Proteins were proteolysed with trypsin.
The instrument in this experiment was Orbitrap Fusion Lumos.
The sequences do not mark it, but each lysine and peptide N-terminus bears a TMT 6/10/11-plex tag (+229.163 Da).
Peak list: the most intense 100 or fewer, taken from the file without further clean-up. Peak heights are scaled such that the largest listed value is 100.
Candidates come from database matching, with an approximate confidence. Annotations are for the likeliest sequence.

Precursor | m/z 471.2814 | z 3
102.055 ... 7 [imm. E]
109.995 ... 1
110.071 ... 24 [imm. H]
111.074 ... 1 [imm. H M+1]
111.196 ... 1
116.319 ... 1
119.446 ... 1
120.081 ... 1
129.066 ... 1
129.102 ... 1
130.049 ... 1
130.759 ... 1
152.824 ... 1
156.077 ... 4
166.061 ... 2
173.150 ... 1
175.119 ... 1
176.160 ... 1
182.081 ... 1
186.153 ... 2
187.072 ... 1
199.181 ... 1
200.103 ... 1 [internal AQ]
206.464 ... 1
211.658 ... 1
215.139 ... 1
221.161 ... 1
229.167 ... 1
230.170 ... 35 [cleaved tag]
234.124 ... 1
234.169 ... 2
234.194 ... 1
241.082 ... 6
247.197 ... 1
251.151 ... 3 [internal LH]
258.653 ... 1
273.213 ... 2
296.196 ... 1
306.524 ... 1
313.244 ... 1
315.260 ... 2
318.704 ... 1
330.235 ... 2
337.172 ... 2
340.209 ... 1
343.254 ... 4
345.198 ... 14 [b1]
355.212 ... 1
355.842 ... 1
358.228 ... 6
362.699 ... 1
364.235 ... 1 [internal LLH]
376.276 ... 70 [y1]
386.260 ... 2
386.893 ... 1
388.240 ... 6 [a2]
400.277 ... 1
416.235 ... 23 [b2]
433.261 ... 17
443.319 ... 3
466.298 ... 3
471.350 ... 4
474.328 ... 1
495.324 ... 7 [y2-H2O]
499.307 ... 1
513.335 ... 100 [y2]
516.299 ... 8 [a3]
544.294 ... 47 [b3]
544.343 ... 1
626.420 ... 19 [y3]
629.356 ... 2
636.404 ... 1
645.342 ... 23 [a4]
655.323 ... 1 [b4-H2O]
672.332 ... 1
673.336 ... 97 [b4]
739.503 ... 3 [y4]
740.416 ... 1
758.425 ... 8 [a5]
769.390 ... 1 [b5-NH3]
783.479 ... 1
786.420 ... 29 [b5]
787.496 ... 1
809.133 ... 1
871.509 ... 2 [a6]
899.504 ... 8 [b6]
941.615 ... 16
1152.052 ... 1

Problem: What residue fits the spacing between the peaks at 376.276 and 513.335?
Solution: Peak-to-peak difference 137.059; matches histidine (H), residue mass 137.059.

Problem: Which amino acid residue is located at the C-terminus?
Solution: Lysine (K)

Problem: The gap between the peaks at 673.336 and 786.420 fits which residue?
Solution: Delta = 113.084; match: leucine or isoleucine (L/I) (residue mass 113.084).

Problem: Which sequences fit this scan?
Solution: DAQELLHK
Probability: 0.99
Alternative assignments: none close

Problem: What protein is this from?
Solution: Periplakin (PPL, A0A8I3P0I4), residues 339 to 346 (not unique: other genes encoding it, 5).